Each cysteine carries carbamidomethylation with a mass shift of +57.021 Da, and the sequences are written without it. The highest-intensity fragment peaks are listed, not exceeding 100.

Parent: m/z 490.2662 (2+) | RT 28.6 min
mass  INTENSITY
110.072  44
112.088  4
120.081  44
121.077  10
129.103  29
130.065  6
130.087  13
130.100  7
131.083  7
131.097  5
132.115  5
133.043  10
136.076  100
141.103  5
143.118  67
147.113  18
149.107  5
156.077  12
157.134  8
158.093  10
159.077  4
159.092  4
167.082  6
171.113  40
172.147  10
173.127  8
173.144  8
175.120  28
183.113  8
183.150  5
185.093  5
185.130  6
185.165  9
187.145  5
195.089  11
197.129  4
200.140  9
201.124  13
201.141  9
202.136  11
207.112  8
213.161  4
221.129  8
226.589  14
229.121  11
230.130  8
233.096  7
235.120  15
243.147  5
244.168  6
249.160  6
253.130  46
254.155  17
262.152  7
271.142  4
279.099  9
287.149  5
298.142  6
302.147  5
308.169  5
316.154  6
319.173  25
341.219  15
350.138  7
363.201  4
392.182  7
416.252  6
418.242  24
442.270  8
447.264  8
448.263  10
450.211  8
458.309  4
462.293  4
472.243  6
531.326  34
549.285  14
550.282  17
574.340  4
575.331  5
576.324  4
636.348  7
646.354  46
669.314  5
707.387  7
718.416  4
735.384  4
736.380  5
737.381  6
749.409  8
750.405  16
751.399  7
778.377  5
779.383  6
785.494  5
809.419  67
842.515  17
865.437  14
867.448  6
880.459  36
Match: VAYDLVGSR
Conf.: 0.99
Lower-ranked matches: none found
PTMs: none | Chemical formula: C43H70N12O14 | Calculated monoisotopic mass: 978.5134 Da | Explained intensity: 39% | Bonds covered: 8 of 8 | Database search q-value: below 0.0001 | Neutral mass: 978.518 Da
Fragment assignments: 112.088: immonium R-NH3; 136.076: immonium Y; 143.118: a2; 158.093: y1-NH3; 171.113: b2; 175.120: y1; 262.152: y2; 302.147: y3-NH3; 319.173: y3; 350.138: int AYD; 392.182: int YDL; 418.242: y4; 531.326: y5; 646.354: y6; 809.419: y7; 880.459: y8

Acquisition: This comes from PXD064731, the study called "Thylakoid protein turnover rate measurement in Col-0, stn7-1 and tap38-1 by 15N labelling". Source species: Arabidopsis thaliana. Conditions of this sample: strain: Col-0; genotype: wild type; treatment: 15N metabolic labelling. Proteins were digested with trypsin. The peptide ions were fragmented by HCD; the mass spectrometer was Orbitrap Exploris 240.